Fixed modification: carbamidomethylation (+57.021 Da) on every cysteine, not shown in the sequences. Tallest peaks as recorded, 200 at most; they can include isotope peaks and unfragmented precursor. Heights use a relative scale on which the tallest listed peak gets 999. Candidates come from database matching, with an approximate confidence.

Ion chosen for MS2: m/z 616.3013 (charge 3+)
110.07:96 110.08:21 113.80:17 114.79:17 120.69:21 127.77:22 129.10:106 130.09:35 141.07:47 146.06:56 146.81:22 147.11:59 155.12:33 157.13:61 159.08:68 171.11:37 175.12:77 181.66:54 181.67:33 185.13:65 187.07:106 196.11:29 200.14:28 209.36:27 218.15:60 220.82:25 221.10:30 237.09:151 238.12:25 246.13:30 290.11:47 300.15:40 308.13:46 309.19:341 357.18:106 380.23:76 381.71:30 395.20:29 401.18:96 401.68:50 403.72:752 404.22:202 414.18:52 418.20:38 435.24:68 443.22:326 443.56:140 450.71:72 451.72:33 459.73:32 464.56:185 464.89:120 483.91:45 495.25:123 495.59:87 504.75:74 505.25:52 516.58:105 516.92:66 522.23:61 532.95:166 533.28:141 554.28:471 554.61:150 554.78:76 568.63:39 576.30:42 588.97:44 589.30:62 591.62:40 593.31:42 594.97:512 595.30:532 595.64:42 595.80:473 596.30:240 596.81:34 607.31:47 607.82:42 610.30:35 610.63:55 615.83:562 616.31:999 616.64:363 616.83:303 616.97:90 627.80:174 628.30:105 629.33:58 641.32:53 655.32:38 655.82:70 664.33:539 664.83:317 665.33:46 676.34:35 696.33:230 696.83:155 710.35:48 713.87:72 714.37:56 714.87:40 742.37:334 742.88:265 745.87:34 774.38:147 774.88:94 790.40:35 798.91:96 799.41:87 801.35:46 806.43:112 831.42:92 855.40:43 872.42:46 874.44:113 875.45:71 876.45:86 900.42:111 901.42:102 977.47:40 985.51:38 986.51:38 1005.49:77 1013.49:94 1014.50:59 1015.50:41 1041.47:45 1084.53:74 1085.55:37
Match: GELGVHM[+15.9949]VSDGGTRPYR
Assignment confidence: 99%
Also possible: none in contention
Modifications: oxidation on M7; Mass error: +1.6 ppm; Matched intensity: 46%; Cleavages seen: 10 of 16; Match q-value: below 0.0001; Source protein: NADH-quinone oxidoreductase subunit D (nuoD, P9WJH5); Species: Mycobacterium tuberculosis
Peak identities:
* 110.07 = immonium H
* 159.08 = a2
* 175.12 = y1
* 187.07 = b2
* 300.15 = b3
* 357.18 = b4
* 395.20 = y7-NH3++
* 403.72 = y7++
* 404.22 = y7++ 13C
* 435.24 = y3
* 504.75 = y9++
* 516.58 = y14+++
* 516.92 = y14+++ 13C
* 554.28 = y10++
* 554.78 = y10++ 13C
* 593.31 = b6
* 594.97 = prec-CH4SO+++
* 595.30 = prec-CH4SO+++ 13C
* 595.64 = prec-CH4SO+++ 13C2
* 595.80 = y11-CH4SO++
* 596.30 = y11-CH4SO++ 13C
* 610.30 = prec-H2O+++
* 610.63 = prec-NH3+++
* 627.80 = y11++
* 628.30 = y11++ 13C
* 664.33 = y12-CH4SO++
* 664.83 = y12-CH4SO++ 13C
* 676.34 = b7-CH4SO
* 696.33 = y12++
* 696.83 = y12++ 13C
* 742.37 = y14-CH4SO++
* 742.88 = y14-CH4SO++ 13C
* 774.38 = y14++
* 774.88 = y14++ 13C
* 806.43 = y7
* 977.47 = b10-CH4SO
* 1041.47 = b10

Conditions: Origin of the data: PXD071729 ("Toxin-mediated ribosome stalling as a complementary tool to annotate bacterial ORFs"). The specimen is from Mycobacterium tuberculosis H37Rv. The digesting enzyme was trypsin. Analysis was carried out on Orbitrap Eclipse.